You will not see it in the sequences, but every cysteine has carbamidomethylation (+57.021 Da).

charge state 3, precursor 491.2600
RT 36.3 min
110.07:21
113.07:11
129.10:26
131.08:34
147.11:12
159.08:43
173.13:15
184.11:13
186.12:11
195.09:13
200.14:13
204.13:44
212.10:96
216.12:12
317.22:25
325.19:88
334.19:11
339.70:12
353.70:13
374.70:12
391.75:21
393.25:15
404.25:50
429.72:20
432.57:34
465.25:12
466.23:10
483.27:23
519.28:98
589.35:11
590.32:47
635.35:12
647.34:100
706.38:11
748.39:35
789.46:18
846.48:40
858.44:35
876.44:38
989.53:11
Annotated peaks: 147.11 y1 +K; 204.13 y2 +G; 317.22 y3 +L; 404.25 y4 +S; 519.28 y5 +N(+0.98); 590.32 y6 +A; 647.34 y7 +G; 748.39 y8 +T; 374.70 y8(2+); 876.44 y10 +GA; 989.53 y11 +I; 159.08 b2 +AS; 129.10 y1-18; 186.12 y2-18; 858.44 y10-18; 429.72 y10-18(2+); 465.25 b5-18; 466.23 b5-17; 635.35 b7-18; 706.38 b8-18; 131.08 a2; 184.11 int(PN-28); 212.10 int(PN); 325.19 int(PNL)
Rank 1: ASPNLIGATGAN(+0.98)SLGK, 0.90
Modified residues: deamidation on N12
Elemental formula: C62H106N18O23
Share of listed intensity explained: 76%
Source protein: Myocyte-specific enhancer factor 2A (MEF2A, Q02078)
Residues: 234-249
Precursor neutral mass: 1470.758 Da

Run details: Origin (species): Homo sapiens. Cleavage enzyme: trypsin. Tandem mass spectra were obtained by HCD.